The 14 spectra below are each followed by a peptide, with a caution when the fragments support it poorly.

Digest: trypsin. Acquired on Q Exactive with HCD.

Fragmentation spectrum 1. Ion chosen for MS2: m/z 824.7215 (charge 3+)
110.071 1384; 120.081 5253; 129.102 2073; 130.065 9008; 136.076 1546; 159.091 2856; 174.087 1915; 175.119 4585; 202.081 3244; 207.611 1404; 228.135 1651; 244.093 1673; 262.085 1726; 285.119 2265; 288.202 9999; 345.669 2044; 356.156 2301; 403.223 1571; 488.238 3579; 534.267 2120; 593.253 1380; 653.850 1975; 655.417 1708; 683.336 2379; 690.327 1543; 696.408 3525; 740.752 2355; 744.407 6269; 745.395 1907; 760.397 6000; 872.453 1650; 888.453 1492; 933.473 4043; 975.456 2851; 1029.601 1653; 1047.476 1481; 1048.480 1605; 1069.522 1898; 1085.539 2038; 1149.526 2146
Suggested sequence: NSTAMLTTFNEINM[+15.9949]QPIM[+15.9949]DLR
Posterior probability: 20%
Other contenders: NSTAMLTTFNEINM[+15.9949]QP[+15.9949]IMDLR [15%]; other [65%]
These differ only in where the modification sits.
Fragment ions (first sequence):
110.071 1384 [unassigned]; 120.081 5253 [immonium F]; 129.102 2073 [unassigned]; 130.065 9008 [unassigned]; 136.076 1546 [unassigned]; 159.091 2856 [unassigned]; 174.087 1915 [a2]; 175.119 4585 [y1]; 202.081 3244 [b2]; 207.611 1404 [unassigned]; 228.135 1651 [unassigned]; 244.093 1673 [unassigned]; 262.085 1726 [unassigned]; 285.119 2265 [b3-H2O]; 288.202 9999 [y2]; 345.669 2044 [unassigned]; 356.156 2301 [b4-H2O]; 403.223 1571 [y3]; 488.238 3579 [unassigned]; 534.267 2120 [unassigned]; 593.253 1380 [unassigned]; 653.850 1975 [unassigned]; 655.417 1708 [unassigned]; 683.336 2379 [unassigned]; 690.327 1543 [unassigned]; 696.408 3525 [unassigned]; 740.752 2355 [unassigned]; 744.407 6269 [unassigned]; 745.395 1907 [unassigned]; 760.397 6000 [y6]; 872.453 1650 [unassigned]; 888.453 1492 [y7]; 933.473 4043 [unassigned]; 975.456 2851 [y16-H2O++]; 1029.601 1653 [unassigned]; 1047.476 1481 [unassigned]; 1048.480 1605 [unassigned]; 1069.522 1898 [unassigned]; 1085.539 2038 [y18++]; 1149.526 2146 [y9]

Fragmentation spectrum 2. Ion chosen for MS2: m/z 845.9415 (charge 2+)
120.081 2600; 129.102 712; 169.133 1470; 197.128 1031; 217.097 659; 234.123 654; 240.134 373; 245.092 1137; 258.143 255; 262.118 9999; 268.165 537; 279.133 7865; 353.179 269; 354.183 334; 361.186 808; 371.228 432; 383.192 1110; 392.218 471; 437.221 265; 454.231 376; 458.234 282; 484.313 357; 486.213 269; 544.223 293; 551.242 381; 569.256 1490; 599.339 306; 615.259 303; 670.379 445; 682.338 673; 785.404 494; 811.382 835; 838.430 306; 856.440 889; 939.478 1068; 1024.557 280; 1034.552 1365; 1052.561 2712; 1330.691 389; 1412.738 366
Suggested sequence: FNVPVADADIEKLPY
Posterior probability: 65%
Other contenders: other [35%]
Fragment ions:
120.081 2600 [immonium F]; 129.102 712 [unassigned]; 169.133 1470 [int(VP-CO)]; 197.128 1031 [int(VP)]; 217.097 659 [unassigned]; 234.123 654 [a2]; 240.134 373 [int(EK-H2O)]; 245.092 1137 [b2-NH3]; 258.143 255 [int(EK)]; 262.118 9999 [b2]; 268.165 537 [int(PVA)]; 279.133 7865 [y2]; 353.179 269 [unassigned]; 354.183 334 [unassigned]; 361.186 808 [b3]; 371.228 432 [int(IEK)]; 383.192 1110 [int(PVAD)]; 392.218 471 [y3]; 437.221 265 [unassigned]; 454.231 376 [int(PVADA)]; 458.234 282 [b4]; 484.313 357 [int(IEKL)]; 486.213 269 [unassigned]; 544.223 293 [unassigned]; 551.242 381 [unassigned]; 569.256 1490 [int(PVADAD)]; 599.339 306 [unassigned]; 615.259 303 [unassigned]; 670.379 445 [unassigned]; 682.338 673 [unassigned]; 785.404 494 [unassigned]; 811.382 835 [unassigned]; 838.430 306 [unassigned]; 856.440 889 [unassigned]; 939.478 1068 [unassigned]; 1024.557 280 [unassigned]; 1034.552 1365 [unassigned]; 1052.561 2712 [unassigned]; 1330.691 389 [y12]; 1412.738 366 [b13]

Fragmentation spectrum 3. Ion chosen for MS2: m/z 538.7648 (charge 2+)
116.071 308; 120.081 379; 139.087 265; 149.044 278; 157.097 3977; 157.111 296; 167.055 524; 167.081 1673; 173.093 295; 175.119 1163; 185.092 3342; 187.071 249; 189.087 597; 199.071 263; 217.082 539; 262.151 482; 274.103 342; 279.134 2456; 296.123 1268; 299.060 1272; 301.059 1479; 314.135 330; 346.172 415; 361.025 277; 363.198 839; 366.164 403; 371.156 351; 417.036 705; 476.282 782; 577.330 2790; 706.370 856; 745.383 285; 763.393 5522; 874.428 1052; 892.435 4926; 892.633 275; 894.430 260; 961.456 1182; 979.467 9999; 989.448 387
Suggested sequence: PSEGETLTSR
Posterior probability: 99%
Other contenders: -
Fragment ions:
116.071 308 [unassigned]; 120.081 379 [unassigned]; 139.087 265 [unassigned]; 149.044 278 [unassigned]; 157.097 3977 [a2]; 157.111 296 [unassigned]; 167.055 524 [unassigned]; 167.081 1673 [b2-H2O]; 173.093 295 [unassigned]; 175.119 1163 [y1]; 185.092 3342 [b2]; 187.071 249 [int(EG)]; 189.087 597 [int(TS)]; 199.071 263 [int(SE-H2O)]; 217.082 539 [int(SE)]; 262.151 482 [y2]; 274.103 342 [int(SEG)]; 279.134 2456 [unassigned]; 296.123 1268 [b3-H2O]; 299.060 1272 [unassigned]; 301.059 1479 [unassigned]; 314.135 330 [b3]; 346.172 415 [y3-NH3]; 361.025 277 [unassigned]; 363.198 839 [y3]; 366.164 403 [unassigned]; 371.156 351 [b4]; 417.036 705 [unassigned]; 476.282 782 [y4]; 577.330 2790 [y5]; 706.370 856 [y6]; 745.383 285 [y7-H2O]; 763.393 5522 [y7]; 874.428 1052 [y8-H2O]; 892.435 4926 [y8]; 892.633 275 [unassigned]; 894.430 260 [unassigned]; 961.456 1182 [y9-H2O]; 979.467 9999 [y9]; 989.448 387 [unassigned]

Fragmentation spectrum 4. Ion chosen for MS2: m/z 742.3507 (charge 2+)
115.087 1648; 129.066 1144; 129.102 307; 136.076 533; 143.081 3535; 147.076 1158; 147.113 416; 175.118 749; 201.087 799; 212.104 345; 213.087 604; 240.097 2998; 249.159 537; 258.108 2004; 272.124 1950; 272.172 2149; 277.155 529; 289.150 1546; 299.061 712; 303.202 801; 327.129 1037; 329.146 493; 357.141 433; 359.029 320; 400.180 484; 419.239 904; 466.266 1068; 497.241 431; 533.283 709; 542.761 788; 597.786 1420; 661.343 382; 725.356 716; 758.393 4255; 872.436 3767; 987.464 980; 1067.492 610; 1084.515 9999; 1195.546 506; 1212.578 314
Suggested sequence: AAEQPDNPQNFPR
Posterior probability: 99%
Other contenders: -
Fragment ions:
115.087 1648 [a2]; 129.066 1144 [unassigned]; 129.102 307 [unassigned]; 136.076 533 [unassigned]; 143.081 3535 [b2]; 147.076 1158 [unassigned]; 147.113 416 [unassigned]; 175.118 749 [y1]; 201.087 799 [int(AE)]; 212.104 345 [int(NP)]; 213.087 604 [int(PD)]; 240.097 2998 [int(EQ-H2O)]; 249.159 537 [unassigned]; 258.108 2004 [int(EQ)]; 272.124 1950 [b3]; 272.172 2149 [y2]; 277.155 529 [unassigned]; 289.150 1546 [unassigned]; 299.061 712 [unassigned]; 303.202 801 [unassigned]; 327.129 1037 [int(PDN)]; 329.146 493 [int(AEQ)]; 357.141 433 [unassigned]; 359.029 320 [unassigned]; 400.180 484 [b4]; 419.239 904 [y3]; 466.266 1068 [unassigned]; 497.241 431 [b5]; 533.283 709 [y4]; 542.761 788 [y9++]; 597.786 1420 [y10-H2O++]; 661.343 382 [y5]; 725.356 716 [unassigned]; 758.393 4255 [y6]; 872.436 3767 [y7]; 987.464 980 [y8]; 1067.492 610 [y9-NH3]; 1084.515 9999 [y9]; 1195.546 506 [y10-NH3]; 1212.578 314 [y10]

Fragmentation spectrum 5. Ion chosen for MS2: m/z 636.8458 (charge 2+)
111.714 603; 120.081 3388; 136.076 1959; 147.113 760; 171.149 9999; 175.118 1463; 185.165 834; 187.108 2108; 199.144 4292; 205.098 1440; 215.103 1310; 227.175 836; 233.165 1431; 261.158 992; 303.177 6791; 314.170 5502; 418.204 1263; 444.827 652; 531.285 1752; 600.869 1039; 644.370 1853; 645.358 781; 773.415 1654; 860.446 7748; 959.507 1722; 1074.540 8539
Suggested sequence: VVDVSELLDGAR
Posterior probability: 99%
Other contenders: -
Fragment ions:
111.714 603 [unassigned]; 120.081 3388 [unassigned]; 136.076 1959 [unassigned]; 147.113 760 [unassigned]; 171.149 9999 [a2]; 175.118 1463 [y1]; 185.165 834 [unassigned]; 187.108 2108 [int(VS)]; 199.144 4292 [b2]; 205.098 1440 [unassigned]; 215.103 1310 [int(VD)]; 227.175 836 [int(LL)]; 233.165 1431 [unassigned]; 261.158 992 [unassigned]; 303.177 6791 [y3]; 314.170 5502 [b3]; 418.204 1263 [y4]; 444.827 652 [unassigned]; 531.285 1752 [y5]; 600.869 1039 [unassigned]; 644.370 1853 [y6]; 645.358 781 [unassigned]; 773.415 1654 [y7]; 860.446 7748 [y8]; 959.507 1722 [y9]; 1074.540 8539 [y10]

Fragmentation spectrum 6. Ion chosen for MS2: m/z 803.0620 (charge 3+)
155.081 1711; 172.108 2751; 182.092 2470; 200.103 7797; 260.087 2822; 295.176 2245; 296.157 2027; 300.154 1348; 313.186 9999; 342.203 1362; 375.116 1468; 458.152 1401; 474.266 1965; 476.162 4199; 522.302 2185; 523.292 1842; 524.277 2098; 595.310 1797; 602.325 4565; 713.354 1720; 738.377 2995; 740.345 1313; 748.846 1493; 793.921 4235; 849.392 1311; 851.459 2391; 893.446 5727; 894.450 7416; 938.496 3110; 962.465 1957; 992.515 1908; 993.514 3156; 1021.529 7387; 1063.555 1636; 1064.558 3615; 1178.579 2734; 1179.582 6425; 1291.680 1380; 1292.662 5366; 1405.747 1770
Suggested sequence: no peptide assigned

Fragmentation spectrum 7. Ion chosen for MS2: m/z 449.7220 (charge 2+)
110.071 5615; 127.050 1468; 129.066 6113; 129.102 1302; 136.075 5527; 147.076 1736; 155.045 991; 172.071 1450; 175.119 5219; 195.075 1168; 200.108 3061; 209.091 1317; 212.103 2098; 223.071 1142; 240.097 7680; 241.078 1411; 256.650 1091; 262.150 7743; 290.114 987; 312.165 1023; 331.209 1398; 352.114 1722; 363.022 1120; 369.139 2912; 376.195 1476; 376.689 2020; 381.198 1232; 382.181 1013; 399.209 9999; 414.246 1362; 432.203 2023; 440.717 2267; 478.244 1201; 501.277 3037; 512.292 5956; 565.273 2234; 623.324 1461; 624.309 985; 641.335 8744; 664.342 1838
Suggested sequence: EQELHSR
Posterior probability: 99%
Other contenders: -
Fragment ions:
110.071 5615 [immonium H]; 127.050 1468 [unassigned]; 129.066 6113 [unassigned]; 129.102 1302 [unassigned]; 136.075 5527 [unassigned]; 147.076 1736 [unassigned]; 155.045 991 [unassigned]; 172.071 1450 [unassigned]; 175.119 5219 [y1]; 195.075 1168 [unassigned]; 200.108 3061 [unassigned]; 209.091 1317 [unassigned]; 212.103 2098 [unassigned]; 223.071 1142 [unassigned]; 240.097 7680 [b2-H2O]; 241.078 1411 [b2-NH3]; 256.650 1091 [y4++]; 262.150 7743 [y2]; 290.114 987 [unassigned]; 312.165 1023 [y5-H2O++]; 331.209 1398 [unassigned]; 352.114 1722 [unassigned]; 363.022 1120 [unassigned]; 369.139 2912 [b3-H2O]; 376.195 1476 [y6-H2O++]; 376.689 2020 [y6-NH3++]; 381.198 1232 [y3-H2O]; 382.181 1013 [y3-NH3]; 399.209 9999 [y3]; 414.246 1362 [unassigned]; 432.203 2023 [unassigned]; 440.717 2267 [p-H2O++]; 478.244 1201 [unassigned]; 501.277 3037 [unassigned]; 512.292 5956 [y4]; 565.273 2234 [unassigned]; 623.324 1461 [y5-H2O]; 624.309 985 [y5-NH3]; 641.335 8744 [y5]; 664.342 1838 [unassigned]

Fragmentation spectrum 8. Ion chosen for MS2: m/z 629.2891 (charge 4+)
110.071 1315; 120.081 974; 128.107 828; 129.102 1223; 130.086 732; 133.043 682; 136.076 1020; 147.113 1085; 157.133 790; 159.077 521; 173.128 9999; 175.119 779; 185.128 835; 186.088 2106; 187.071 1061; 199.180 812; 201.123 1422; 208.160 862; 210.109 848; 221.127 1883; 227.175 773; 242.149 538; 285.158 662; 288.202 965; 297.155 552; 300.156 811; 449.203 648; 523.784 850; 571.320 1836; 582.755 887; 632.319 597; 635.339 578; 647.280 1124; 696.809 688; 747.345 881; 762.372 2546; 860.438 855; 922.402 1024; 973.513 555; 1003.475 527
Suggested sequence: TVDALQFHEEHGEVC[+57.0215]PAQW[+3.9949]EK
Posterior probability: 35%
Other contenders: other [65%]
Fragment ions:
110.071 1315 [immonium H]; 120.081 974 [immonium F]; 128.107 828 [unassigned]; 129.102 1223 [y1-H2O]; 130.086 732 [y1-NH3]; 133.043 682 [immonium C(cam)]; 136.076 1020 [unassigned]; 147.113 1085 [y1]; 157.133 790 [int(AL-CO)]; 159.077 521 [int(DA-CO)]; 173.128 9999 [a2]; 175.119 779 [unassigned]; 185.128 835 [int(AL)]; 186.088 2106 [unassigned]; 187.071 1061 [int(DA)]; 199.180 812 [unassigned]; 201.123 1422 [b2]; 208.160 862 [unassigned]; 210.109 848 [unassigned]; 221.127 1883 [unassigned]; 227.175 773 [unassigned]; 242.149 538 [int(LQ)]; 285.158 662 [unassigned]; 288.202 965 [unassigned]; 297.155 552 [int(PAQ)]; 300.156 811 [int(DAL)]; 449.203 648 [y3-NH3]; 523.784 850 [unassigned]; 571.320 1836 [unassigned]; 582.755 887 [unassigned]; 632.319 597 [unassigned]; 635.339 578 [unassigned]; 647.280 1124 [unassigned]; 696.809 688 [unassigned]; 747.345 881 [b13++]; 762.372 2546 [y6]; 860.438 855 [unassigned]; 922.402 1024 [y7]; 973.513 555 [unassigned]; 1003.475 527 [y8-H2O]

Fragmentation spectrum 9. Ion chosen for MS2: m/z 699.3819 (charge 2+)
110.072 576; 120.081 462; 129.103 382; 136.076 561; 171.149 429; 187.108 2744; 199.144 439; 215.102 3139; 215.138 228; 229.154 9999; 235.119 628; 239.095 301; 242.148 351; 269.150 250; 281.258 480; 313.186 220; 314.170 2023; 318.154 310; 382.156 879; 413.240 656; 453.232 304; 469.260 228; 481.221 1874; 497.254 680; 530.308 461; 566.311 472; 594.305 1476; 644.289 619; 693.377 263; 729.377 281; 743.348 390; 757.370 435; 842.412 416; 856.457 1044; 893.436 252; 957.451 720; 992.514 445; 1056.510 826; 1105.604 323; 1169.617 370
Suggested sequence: DVVVYPHM[+15.9949]VIPL
Posterior probability: 95%
Other contenders: -
Fragment ions:
110.072 576 [immonium H]; 120.081 462 [unassigned]; 129.103 382 [unassigned]; 136.076 561 [immonium Y]; 171.149 429 [int(VV-CO)]; 187.108 2744 [a2]; 199.144 439 [int(VV)]; 215.102 3139 [b2]; 215.138 228 [unassigned]; 229.154 9999 [y2]; 235.119 628 [int(PH)]; 239.095 301 [unassigned]; 242.148 351 [unassigned]; 269.150 250 [unassigned]; 281.258 480 [unassigned]; 313.186 220 [unassigned]; 314.170 2023 [b3]; 318.154 310 [unassigned]; 382.156 879 [int(PHM[+15.9949])]; 413.240 656 [b4]; 453.232 304 [unassigned]; 469.260 228 [unassigned]; 481.221 1874 [int(PHM[+15.9949]V)]; 497.254 680 [int(VYPH)]; 530.308 461 [unassigned]; 566.311 472 [unassigned]; 594.305 1476 [int(PHM[+15.9949]VI)]; 644.289 619 [unassigned]; 693.377 263 [unassigned]; 729.377 281 [unassigned]; 743.348 390 [unassigned]; 757.370 435 [unassigned]; 842.412 416 [unassigned]; 856.457 1044 [unassigned]; 893.436 252 [unassigned]; 957.451 720 [b8]; 992.514 445 [b9-CH4SO]; 1056.510 826 [b9]; 1105.604 323 [b10-CH4SO]; 1169.617 370 [b10]

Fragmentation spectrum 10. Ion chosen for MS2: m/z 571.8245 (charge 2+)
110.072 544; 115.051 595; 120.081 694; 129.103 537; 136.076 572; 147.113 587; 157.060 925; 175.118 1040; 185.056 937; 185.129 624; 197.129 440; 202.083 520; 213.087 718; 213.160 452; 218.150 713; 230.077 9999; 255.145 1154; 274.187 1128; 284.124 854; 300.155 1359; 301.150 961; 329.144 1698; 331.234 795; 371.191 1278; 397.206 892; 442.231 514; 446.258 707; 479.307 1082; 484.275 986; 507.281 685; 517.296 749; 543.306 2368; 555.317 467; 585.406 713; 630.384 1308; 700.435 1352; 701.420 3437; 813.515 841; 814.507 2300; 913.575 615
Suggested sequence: NN[+0.9840]VLALADLAK
Posterior probability: 55%
Other contenders: N[+0.9840]NVLALADLAK [45%]
These differ only in where the modification sits.
Fragment ions (first sequence):
110.072 544 [unassigned]; 115.051 595 [unassigned]; 120.081 694 [unassigned]; 129.103 537 [y1-H2O]; 136.076 572 [unassigned]; 147.113 587 [y1]; 157.060 925 [unassigned]; 175.118 1040 [unassigned]; 185.056 937 [unassigned]; 185.129 624 [int(LA)]; 197.129 440 [unassigned]; 202.083 520 [a2]; 213.087 718 [unassigned]; 213.160 452 [int(VL)]; 218.150 713 [y2]; 230.077 9999 [b2]; 255.145 1154 [unassigned]; 274.187 1128 [unassigned]; 284.124 854 [unassigned]; 300.155 1359 [int(LAD)]; 301.150 961 [a3]; 329.144 1698 [b3]; 331.234 795 [y3]; 371.191 1278 [int(ALAD)]; 397.206 892 [unassigned]; 442.231 514 [b4]; 446.258 707 [y4]; 479.307 1082 [unassigned]; 484.275 986 [unassigned]; 507.281 685 [unassigned]; 517.296 749 [y5]; 543.306 2368 [unassigned]; 555.317 467 [unassigned]; 585.406 713 [unassigned]; 630.384 1308 [y6]; 700.435 1352 [unassigned]; 701.420 3437 [y7]; 813.515 841 [unassigned]; 814.507 2300 [y8]; 913.575 615 [y9]

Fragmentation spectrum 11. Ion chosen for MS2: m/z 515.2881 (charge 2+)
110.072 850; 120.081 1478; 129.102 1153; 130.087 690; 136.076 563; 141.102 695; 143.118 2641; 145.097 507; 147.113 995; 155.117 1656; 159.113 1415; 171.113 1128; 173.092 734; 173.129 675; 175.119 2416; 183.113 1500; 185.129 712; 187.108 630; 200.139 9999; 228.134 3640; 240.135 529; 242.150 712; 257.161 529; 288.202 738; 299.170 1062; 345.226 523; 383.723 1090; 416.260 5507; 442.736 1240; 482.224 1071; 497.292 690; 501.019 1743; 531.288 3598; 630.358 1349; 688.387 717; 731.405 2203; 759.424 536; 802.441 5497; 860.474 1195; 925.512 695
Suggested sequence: NIATVN[+0.9840]ALGR
Posterior probability: 99%
Other contenders: -
Fragment ions:
110.072 850 [unassigned]; 120.081 1478 [unassigned]; 129.102 1153 [unassigned]; 130.087 690 [unassigned]; 136.076 563 [unassigned]; 141.102 695 [unassigned]; 143.118 2641 [int(LG-CO)]; 145.097 507 [int(AT-CO)]; 147.113 995 [unassigned]; 155.117 1656 [unassigned]; 159.113 1415 [unassigned]; 171.113 1128 [int(LG)]; 173.092 734 [int(AT)]; 173.129 675 [unassigned]; 175.119 2416 [y1]; 183.113 1500 [unassigned]; 185.129 712 [int(IA)]; 187.108 630 [unassigned]; 200.139 9999 [a2]; 228.134 3640 [b2]; 240.135 529 [unassigned]; 242.150 712 [int(ALG)]; 257.161 529 [unassigned]; 288.202 738 [unassigned]; 299.170 1062 [b3]; 345.226 523 [y3]; 383.723 1090 [unassigned]; 416.260 5507 [y4]; 442.736 1240 [unassigned]; 482.224 1071 [unassigned]; 497.292 690 [unassigned]; 501.019 1743 [unassigned]; 531.288 3598 [y5]; 630.358 1349 [y6]; 688.387 717 [unassigned]; 731.405 2203 [y7]; 759.424 536 [unassigned]; 802.441 5497 [y8]; 860.474 1195 [unassigned]; 925.512 695 [unassigned]

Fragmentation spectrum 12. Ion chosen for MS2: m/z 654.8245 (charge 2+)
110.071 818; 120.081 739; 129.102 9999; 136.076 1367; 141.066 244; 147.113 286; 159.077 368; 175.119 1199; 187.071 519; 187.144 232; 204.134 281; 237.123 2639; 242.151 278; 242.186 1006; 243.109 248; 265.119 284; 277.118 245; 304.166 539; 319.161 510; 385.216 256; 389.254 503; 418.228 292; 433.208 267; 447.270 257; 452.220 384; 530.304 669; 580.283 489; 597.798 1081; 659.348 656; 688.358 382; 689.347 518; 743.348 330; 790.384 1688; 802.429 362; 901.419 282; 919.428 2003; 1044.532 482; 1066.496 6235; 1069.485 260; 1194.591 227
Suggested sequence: TYNGALGVDVN[+0.9840]GK
Posterior probability: 90%
Other contenders: -
Fragment ions:
110.071 818 [unassigned]; 120.081 739 [unassigned]; 129.102 9999 [y1-H2O]; 136.076 1367 [immonium Y]; 141.066 244 [unassigned]; 147.113 286 [y1]; 159.077 368 [unassigned]; 175.119 1199 [unassigned]; 187.071 519 [unassigned]; 187.144 232 [unassigned]; 204.134 281 [y2]; 237.123 2639 [a2]; 242.151 278 [unassigned]; 242.186 1006 [unassigned]; 243.109 248 [unassigned]; 265.119 284 [b2]; 277.118 245 [unassigned]; 304.166 539 [unassigned]; 319.161 510 [y3]; 385.216 256 [unassigned]; 389.254 503 [unassigned]; 418.228 292 [y4]; 433.208 267 [unassigned]; 447.270 257 [unassigned]; 452.220 384 [unassigned]; 530.304 669 [unassigned]; 580.283 489 [unassigned]; 597.798 1081 [unassigned]; 659.348 656 [unassigned]; 688.358 382 [unassigned]; 689.347 518 [y7]; 743.348 330 [unassigned]; 790.384 1688 [unassigned]; 802.429 362 [y8]; 901.419 282 [unassigned]; 919.428 2003 [unassigned]; 1044.532 482 [y11]; 1066.496 6235 [unassigned]; 1069.485 260 [unassigned]; 1194.591 227 [unassigned]

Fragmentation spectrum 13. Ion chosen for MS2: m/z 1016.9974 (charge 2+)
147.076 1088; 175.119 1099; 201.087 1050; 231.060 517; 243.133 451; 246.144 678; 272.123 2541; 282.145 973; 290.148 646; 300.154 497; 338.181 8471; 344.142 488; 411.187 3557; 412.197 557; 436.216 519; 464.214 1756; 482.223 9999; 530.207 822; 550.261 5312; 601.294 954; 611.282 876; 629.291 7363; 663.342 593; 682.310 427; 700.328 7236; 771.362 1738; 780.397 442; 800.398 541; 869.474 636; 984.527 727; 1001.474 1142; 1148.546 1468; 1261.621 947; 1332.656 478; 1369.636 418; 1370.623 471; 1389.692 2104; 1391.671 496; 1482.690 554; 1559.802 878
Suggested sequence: N[+0.9840]DIEGLGALFSNHIPDYR isolated at M+1
Posterior probability: 90%
Other contenders: -
Fragment ions:
147.076 1088 [unassigned]; 175.119 1099 [y1]; 201.087 1050 [unassigned]; 231.060 517 [b2]; 243.133 451 [int(IE)]; 246.144 678 [unassigned]; 272.123 2541 [unassigned]; 282.145 973 [int(IEG-H2O)]; 290.148 646 [unassigned]; 300.154 497 [int(IEG)]; 338.181 8471 [y2]; 344.142 488 [b3]; 411.187 3557 [unassigned]; 412.197 557 [unassigned]; 436.216 519 [unassigned]; 464.214 1756 [unassigned]; 482.223 9999 [unassigned]; 530.207 822 [b5]; 550.261 5312 [y4]; 601.294 954 [unassigned]; 611.282 876 [unassigned]; 629.291 7363 [unassigned]; 663.342 593 [y5]; 682.310 427 [b7-H2O]; 700.328 7236 [unassigned]; 771.362 1738 [unassigned]; 780.397 442 [y14++]; 800.398 541 [y6]; 869.474 636 [unassigned]; 984.527 727 [unassigned]; 1001.474 1142 [y8]; 1148.546 1468 [y9]; 1261.621 947 [y10]; 1332.656 478 [y11]; 1369.636 418 [b13]; 1370.623 471 [unassigned]; 1389.692 2104 [y12]; 1391.671 496 [unassigned]; 1482.690 554 [unassigned]; 1559.802 878 [y14]

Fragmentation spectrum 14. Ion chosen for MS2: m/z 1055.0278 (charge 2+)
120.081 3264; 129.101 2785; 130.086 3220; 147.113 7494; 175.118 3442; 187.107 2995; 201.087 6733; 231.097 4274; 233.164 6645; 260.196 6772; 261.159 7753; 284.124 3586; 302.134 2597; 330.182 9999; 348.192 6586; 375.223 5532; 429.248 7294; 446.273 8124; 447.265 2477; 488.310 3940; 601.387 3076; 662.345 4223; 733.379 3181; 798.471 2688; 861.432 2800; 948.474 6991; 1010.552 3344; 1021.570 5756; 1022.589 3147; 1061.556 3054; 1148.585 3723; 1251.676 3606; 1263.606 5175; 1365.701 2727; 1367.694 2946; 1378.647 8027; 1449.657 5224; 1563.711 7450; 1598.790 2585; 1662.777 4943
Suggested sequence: LFSVVNADDSLSQATDSALR
Posterior probability: 99%
Other contenders: -
Fragment ions:
120.081 3264 [immonium F]; 129.101 2785 [unassigned]; 130.086 3220 [unassigned]; 147.113 7494 [unassigned]; 175.118 3442 [y1]; 187.107 2995 [int(SV)]; 201.087 6733 [unassigned]; 231.097 4274 [unassigned]; 233.164 6645 [a2]; 260.196 6772 [unassigned]; 261.159 7753 [b2]; 284.124 3586 [unassigned]; 302.134 2597 [unassigned]; 330.182 9999 [b3-H2O]; 348.192 6586 [b3]; 375.223 5532 [unassigned]; 429.248 7294 [b4-H2O]; 446.273 8124 [y4]; 447.265 2477 [b4]; 488.310 3940 [unassigned]; 601.387 3076 [unassigned]; 662.345 4223 [y6]; 733.379 3181 [y7]; 798.471 2688 [unassigned]; 861.432 2800 [y8]; 948.474 6991 [y9]; 1010.552 3344 [unassigned]; 1021.570 5756 [unassigned]; 1022.589 3147 [unassigned]; 1061.556 3054 [y10]; 1148.585 3723 [y11]; 1251.676 3606 [unassigned]; 1263.606 5175 [y12]; 1365.701 2727 [unassigned]; 1367.694 2946 [unassigned]; 1378.647 8027 [y13]; 1449.657 5224 [y14]; 1563.711 7450 [y15]; 1598.790 2585 [unassigned]; 1662.777 4943 [y16]